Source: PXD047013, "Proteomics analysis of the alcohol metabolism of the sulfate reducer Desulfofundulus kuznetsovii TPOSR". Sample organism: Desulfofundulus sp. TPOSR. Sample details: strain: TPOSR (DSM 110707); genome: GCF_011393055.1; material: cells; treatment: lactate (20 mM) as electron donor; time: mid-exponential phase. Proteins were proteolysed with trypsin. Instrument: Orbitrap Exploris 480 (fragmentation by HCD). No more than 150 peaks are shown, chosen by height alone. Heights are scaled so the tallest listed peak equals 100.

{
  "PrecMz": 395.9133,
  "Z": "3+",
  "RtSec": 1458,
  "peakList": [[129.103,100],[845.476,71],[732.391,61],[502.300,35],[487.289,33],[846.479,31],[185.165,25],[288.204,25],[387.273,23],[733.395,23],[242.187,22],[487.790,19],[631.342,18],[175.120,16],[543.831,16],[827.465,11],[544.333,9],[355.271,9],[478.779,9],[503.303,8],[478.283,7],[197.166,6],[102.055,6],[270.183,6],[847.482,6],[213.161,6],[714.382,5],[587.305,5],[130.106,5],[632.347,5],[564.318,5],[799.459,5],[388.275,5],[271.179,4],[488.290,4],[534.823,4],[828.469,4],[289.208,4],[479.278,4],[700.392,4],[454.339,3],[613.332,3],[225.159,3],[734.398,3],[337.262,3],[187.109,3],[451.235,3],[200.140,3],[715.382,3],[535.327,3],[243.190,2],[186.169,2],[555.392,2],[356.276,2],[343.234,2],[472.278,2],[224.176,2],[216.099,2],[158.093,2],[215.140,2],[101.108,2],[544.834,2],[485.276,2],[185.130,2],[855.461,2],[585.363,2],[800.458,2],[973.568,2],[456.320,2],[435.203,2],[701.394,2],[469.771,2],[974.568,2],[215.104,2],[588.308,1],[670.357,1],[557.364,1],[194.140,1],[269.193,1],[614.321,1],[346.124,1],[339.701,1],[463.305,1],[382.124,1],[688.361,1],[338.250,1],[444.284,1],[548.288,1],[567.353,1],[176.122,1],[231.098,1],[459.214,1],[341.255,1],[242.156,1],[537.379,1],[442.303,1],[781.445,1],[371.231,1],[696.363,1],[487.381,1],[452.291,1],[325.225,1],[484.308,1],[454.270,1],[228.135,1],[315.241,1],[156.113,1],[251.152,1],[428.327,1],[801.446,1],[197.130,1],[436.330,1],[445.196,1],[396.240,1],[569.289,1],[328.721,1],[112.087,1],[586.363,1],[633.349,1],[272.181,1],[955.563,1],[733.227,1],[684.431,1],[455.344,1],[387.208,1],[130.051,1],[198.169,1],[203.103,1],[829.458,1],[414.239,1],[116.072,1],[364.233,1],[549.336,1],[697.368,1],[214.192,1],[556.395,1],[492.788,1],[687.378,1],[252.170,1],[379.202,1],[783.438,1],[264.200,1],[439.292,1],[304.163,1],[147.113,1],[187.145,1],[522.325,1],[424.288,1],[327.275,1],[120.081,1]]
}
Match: VLKITEDVLR
Estimated confidence: confident, 99%
Not ruled out: -
Elemental formula: C53H96N14O16; Calculated mass: 1184.7129 Da; Precursor mass error: +4.4 ppm; Intensity explained: 74%; Cleavages seen: 9 of 9; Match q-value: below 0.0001; From protein: Small ribosomal subunit protein bS6 (rpsF, A0A1M6D3X8)
Peak assignments: 101.108 K immonium, 102.055 E immonium, 112.087 R-NH3 immonium, 158.093 y1-NH3, 175.120 y1, 176.122 y1 M+1, 185.165 a2, 186.169 a2 M+1, 187.109 int. DV-CO, 187.145 int. IT-CO, 194.140 y3²⁺, 197.130 int. IT-H2O, 203.103 int. TE-CO, 213.161 b2, 214.192 int. LK-CO, 215.104 int. DV, 215.140 int. IT, 231.098 int. TE, 242.187 int. LK, 243.190 int. LK M+1, 269.193 b5-H2O²⁺, 271.179 y2-NH3, 272.181 y2-NH3 M+1, 288.204 y2, 289.208 y2 M+1, 325.225 int. KIT-H2O, 341.255 b3, 343.234 int. KIT, 346.124 int. TED, 355.271 int. LKI, 356.276 int. LKI M+1, 387.273 y3, 388.275 y3 M+1, 414.239 y7-H2O²⁺, 436.330 b4-H2O, 445.196 int. TEDV, 454.339 b4, 455.344 b4 M+1, 456.320 int. LKIT, 472.278 int. KITE, 478.283 y8-H2O²⁺, 478.779 y8-NH3²⁺, 479.278 y8-NH3²⁺ M+1, 485.276 y4-NH3, 487.289 y8²⁺, 487.790 y8²⁺ M+1, 488.290 y8²⁺ M+2, 502.300 y4, 503.303 y4 M+1, 534.823 y9-H2O²⁺, 535.327 y9-H2O²⁺ M+1, 537.379 b5-H2O, 543.831 y9²⁺, 544.333 y9²⁺ M+1, 544.834 y9²⁺ M+2, 555.392 b5, 556.395 b5 M+1, 613.332 y5-H2O, 614.321 y5-NH3, 631.342 y5, 632.347 y5 M+1, 633.349 y5 M+2, 684.431 b6, 714.382 y6-H2O, 715.382 y6-H2O M+1, 732.391 y6, 733.395 y6 M+1, 734.398 y6 M+2, 781.445 b7-H2O, 799.459 b7, 800.458 b7 M+1, 827.465 y7-H2O, 828.469 y7-H2O M+1, 845.476 y7, 846.479 y7 M+1, 847.482 y7 M+2, 955.563 y8-H2O, 973.568 y8, 974.568 y8 M+1